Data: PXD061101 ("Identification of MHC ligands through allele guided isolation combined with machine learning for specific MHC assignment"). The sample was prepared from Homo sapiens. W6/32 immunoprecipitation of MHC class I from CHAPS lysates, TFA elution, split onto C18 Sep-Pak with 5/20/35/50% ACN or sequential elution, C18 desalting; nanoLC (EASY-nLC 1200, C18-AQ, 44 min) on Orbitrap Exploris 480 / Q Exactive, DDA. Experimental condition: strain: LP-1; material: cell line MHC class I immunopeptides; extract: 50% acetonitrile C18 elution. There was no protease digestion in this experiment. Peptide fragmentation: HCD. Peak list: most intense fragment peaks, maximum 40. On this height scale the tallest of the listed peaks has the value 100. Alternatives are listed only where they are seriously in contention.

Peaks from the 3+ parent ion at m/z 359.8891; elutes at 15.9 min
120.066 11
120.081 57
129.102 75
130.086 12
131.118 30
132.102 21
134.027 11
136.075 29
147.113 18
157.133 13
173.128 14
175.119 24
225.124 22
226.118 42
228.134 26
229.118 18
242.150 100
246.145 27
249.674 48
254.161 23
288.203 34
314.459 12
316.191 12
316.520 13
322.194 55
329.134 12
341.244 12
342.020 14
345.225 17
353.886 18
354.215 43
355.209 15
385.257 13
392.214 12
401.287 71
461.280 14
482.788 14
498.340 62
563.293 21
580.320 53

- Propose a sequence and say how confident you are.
  RPPQTPLRL [very high]

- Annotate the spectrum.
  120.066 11 n/a
120.081 57 n/a
129.102 75 n/a
130.086 12 n/a
131.118 30 n/a
132.102 21 y1
134.027 11 n/a
136.075 29 n/a
147.113 18 n/a
157.133 13 n/a
173.128 14 n/a
175.119 24 n/a
225.124 22 n/a
226.118 42 n/a
228.134 26 n/a
229.118 18 n/a
242.150 100 n/a
246.145 27 n/a
249.674 48 y4²⁺
254.161 23 b2
288.203 34 y2
314.459 12 n/a
316.191 12 n/a
316.520 13 n/a
322.194 55 n/a
329.134 12 n/a
341.244 12 n/a
342.020 14 n/a
345.225 17 n/a
353.886 18 prec-H2O³⁺
354.215 43 prec-NH3³⁺
355.209 15 n/a
385.257 13 n/a
392.214 12 n/a
401.287 71 y3
461.280 14 y8²⁺
482.788 14 n/a
498.340 62 y4
563.293 21 b5-NH3
580.320 53 b5